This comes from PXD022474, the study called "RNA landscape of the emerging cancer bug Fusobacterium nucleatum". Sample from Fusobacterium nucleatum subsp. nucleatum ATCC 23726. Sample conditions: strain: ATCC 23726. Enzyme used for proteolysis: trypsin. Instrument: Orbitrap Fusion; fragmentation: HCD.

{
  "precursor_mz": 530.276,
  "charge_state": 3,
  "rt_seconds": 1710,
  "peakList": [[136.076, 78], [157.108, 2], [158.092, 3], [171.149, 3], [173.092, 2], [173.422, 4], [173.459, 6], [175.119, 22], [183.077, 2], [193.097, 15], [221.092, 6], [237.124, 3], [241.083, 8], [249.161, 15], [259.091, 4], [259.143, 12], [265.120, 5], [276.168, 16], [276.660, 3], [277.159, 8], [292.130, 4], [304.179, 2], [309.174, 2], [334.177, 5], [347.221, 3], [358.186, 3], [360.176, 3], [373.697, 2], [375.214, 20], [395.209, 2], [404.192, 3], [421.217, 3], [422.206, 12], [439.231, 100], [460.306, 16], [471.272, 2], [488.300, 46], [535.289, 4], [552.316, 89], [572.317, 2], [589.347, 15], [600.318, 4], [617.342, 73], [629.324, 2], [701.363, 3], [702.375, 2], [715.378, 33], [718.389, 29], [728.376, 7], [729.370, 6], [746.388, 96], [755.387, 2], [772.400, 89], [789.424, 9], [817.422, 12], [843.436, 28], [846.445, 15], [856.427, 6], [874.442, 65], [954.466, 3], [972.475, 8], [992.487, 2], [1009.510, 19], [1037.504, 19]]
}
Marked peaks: y1 +R (175.119); y2 +T (276.168); y3 +Y (439.231); y4 +I (552.316); y4 2+ (276.660); y5 +Y (715.378); y6 +G (772.400); y7 +A (843.436); y8 +E (972.475); b2 +RF (304.179); b3 +A (375.214); b4 +L (488.300); b5 +E (617.342); b5 2+ (309.174); b6 +E (746.388); b6 2+ (373.697); b7 +A (817.422); b8 +G (874.442); b9 +Y (1037.504); y1-H2O (157.108); y1-NH3 (158.092); y2-NH3 (259.143); y3-H2O (421.217); y3-NH3 (422.206); y4-NH3 (535.289); y8-H2O (954.466); b4-NH3 (471.272); b5-NH3 (600.318); b6-H2O (728.376); b8-H2O (856.427); a3 (347.221); a4 (460.306); a5 (589.347); a6 (718.389); a7 (789.424); a8 (846.445); a9 (1009.510); int(GY-CO) (193.097); int(GY) (221.092); int(YT-CO) (237.124); int(EE-H2O) (241.083); int(EE) (259.091); int(YT) (265.120); int(AGY) (292.130); int(GYI) (334.177); Y immonium (136.076)
Proposed peptides:
* RFALEEAGYIYTR | 99%
Calculated monoisotopic mass: 1587.8045 Da | Intensity explained: 94% | Bonds covered: 11 of 12 | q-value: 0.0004 | Source protein: L-methionine gamma-lyase (FN1419, Q8RDT4) | Protein positions: 46-58 | Species: Fusobacterium nucleatum | Precursor neutral mass: 1587.806 Da